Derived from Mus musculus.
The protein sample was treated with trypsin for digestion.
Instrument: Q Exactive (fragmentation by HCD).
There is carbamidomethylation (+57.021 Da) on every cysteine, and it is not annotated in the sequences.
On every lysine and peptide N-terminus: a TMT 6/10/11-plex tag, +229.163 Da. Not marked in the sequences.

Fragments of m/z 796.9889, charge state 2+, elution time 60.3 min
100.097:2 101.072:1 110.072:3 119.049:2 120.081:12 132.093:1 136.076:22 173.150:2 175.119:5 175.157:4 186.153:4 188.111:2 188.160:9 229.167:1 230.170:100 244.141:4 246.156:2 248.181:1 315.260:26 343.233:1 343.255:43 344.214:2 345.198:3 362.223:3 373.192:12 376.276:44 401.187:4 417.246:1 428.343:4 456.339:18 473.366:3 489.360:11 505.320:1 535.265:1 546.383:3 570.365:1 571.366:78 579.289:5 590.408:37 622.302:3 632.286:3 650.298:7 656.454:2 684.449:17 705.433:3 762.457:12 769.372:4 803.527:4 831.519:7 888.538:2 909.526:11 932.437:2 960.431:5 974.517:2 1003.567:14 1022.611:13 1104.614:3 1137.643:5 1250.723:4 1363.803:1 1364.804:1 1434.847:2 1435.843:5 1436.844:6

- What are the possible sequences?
  LLDLFGDTLK, probability 0.99

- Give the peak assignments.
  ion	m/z
y1	376.276
y2	489.360
y3	590.408
y4	705.433
y5	762.457
y6	909.526
y7	1022.611
y8	1137.643
y9	1250.723
b1	343.255
b2	456.339
b3	571.366
b4	684.449
b5	831.519
b6	888.538
b7	1003.567
b8	1104.614
a1	315.260
a2	428.343
a4	656.454
a5	803.527
immonium F	120.081
intact tag	230.170